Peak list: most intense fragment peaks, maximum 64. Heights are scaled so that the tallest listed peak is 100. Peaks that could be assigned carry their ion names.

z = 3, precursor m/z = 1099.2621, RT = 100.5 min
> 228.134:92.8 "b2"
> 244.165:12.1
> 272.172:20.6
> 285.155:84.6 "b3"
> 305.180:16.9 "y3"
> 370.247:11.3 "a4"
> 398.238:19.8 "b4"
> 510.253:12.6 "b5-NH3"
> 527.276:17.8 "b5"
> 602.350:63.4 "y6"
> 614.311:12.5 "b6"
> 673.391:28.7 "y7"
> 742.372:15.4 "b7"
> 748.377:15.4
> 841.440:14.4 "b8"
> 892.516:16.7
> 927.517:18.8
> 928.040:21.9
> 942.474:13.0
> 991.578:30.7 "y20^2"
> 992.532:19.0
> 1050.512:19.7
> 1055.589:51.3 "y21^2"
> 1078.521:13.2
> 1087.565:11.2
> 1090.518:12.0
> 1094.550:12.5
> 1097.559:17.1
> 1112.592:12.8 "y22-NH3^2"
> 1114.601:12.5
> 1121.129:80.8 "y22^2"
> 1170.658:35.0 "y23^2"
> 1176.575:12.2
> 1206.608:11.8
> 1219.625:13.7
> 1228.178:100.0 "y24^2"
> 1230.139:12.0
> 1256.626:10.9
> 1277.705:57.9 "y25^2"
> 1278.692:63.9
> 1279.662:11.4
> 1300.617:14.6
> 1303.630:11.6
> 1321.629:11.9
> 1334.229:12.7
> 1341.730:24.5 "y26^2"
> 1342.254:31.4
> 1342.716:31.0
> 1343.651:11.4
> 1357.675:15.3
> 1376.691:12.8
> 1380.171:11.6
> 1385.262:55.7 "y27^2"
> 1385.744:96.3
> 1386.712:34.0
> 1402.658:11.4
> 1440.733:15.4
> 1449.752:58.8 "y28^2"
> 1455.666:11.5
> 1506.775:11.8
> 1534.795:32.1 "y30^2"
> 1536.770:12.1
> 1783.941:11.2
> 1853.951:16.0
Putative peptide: NLGIESQVDVMQQATNAILRGGTILAPTVSAK
Conf.: 0.90
Formula: C141H243N41O47S; Monoisotopic mass: 3294.7606 Da; Error: +1.2 ppm; Matched intensity: 55%; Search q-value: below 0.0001; Taxon: Mus musculus; Neutral mass: 3294.764 Da; Order taken from the database: N1-L2, Q13-L25, P27-V29, S30-K32

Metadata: Taxonomy: Mus musculus. Sample details: strain: NRAS-mutated mouse melanoma cells; material: cultured melanoma cells; medium: HAM F-12 with 10% fetal bovine serum; extract: anti-ARAF immunoprecipitation, on-bead tryptic digest. enzyme=trypsin. Mass spectrometer: Q Exactive HF-X. Fragmentation method: HCD.